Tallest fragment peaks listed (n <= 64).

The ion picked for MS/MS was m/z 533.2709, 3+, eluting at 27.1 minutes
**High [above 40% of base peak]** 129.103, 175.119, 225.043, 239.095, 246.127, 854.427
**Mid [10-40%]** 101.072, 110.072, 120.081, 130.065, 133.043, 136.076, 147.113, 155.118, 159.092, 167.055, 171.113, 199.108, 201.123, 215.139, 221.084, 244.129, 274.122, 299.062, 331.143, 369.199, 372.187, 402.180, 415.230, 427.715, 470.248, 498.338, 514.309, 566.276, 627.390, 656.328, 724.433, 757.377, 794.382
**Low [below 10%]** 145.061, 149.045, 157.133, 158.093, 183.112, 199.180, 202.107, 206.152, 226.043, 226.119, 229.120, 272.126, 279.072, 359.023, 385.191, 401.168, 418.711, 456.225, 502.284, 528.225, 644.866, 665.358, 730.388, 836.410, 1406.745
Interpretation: C[Carbamidomethyl]LGAVSGVPTWTGHR, very high
Monoisotopic mass: 1596.7831 Da | Protein match: DNA excision repair protein ERCC-6 (ERCC6, Q03468) | Organism: Homo sapiens | Residues whose order the peaks leave open: C1-L2, V5-V8, G13-H14
Peak labels:
* 110.072 = imm(H)
* 133.043 = a1
* 145.061 = SG internal
* 158.093 = y1-NH3
* 159.092 = imm(W)
* 171.113 = LG internal
* 175.119 = y1
* 199.108 = PT internal
* 226.119 = VSG-H2O internal
* 244.129 = VSG internal
* 246.127 = a2
* 274.122 = b2
* 331.143 = b3
* 369.199 = y3
* 402.180 = b4
* 418.711 = y7-H2O 2+
* 427.715 = y7 2+
* 470.248 = y4
* 656.328 = y5
* 757.377 = y6
* 836.410 = y7-H2O
* 854.427 = y7

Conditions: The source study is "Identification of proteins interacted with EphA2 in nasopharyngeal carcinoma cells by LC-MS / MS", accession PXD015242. Source organism: Homo sapiens. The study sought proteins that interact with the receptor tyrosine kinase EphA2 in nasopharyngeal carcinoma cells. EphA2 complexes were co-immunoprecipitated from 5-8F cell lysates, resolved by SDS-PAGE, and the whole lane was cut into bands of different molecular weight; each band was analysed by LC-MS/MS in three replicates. Conditions of this sample: strain: 5-8F nasopharyngeal carcinoma cell line; material: cell lysate; health: nasopharyngeal carcinoma; extract: anti-EphA2 co-immunoprecipitate, SDS-PAGE in-gel tryptic digest. The peptides result from digestion with trypsin. MS instrument: Q Exactive | fragmentation: HCD.